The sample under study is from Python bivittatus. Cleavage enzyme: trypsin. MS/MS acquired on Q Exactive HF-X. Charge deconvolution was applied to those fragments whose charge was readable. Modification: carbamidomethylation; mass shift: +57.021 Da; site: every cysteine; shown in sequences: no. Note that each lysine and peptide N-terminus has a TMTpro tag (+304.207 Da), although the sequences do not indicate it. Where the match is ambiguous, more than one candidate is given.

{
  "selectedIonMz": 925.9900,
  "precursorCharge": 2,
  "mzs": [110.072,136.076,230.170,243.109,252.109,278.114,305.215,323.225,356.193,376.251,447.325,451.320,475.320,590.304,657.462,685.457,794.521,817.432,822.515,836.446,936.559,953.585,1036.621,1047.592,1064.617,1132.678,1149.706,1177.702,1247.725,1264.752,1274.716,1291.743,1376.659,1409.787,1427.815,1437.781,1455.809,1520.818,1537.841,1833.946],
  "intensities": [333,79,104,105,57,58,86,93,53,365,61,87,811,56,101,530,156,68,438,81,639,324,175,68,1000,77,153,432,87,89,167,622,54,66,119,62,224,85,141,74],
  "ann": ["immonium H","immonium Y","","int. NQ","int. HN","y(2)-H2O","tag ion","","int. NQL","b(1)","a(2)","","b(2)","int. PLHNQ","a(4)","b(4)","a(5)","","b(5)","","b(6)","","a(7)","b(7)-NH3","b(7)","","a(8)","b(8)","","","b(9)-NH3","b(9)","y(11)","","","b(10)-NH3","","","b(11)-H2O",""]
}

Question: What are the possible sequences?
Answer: AVPLHNQLNYTNY (confident, 99%)

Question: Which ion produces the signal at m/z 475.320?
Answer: The ion at m/z 475.320 is b(2), corresponding to the first 2 residues (AV), charge 1+.

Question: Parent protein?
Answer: Zona occludens protein 1 (TJP1, A0A9F5IN09), residues 1452 to 1464.

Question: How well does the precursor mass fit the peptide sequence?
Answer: The error is +0.4 ppm relative to the theoretical m/z of 925.9896.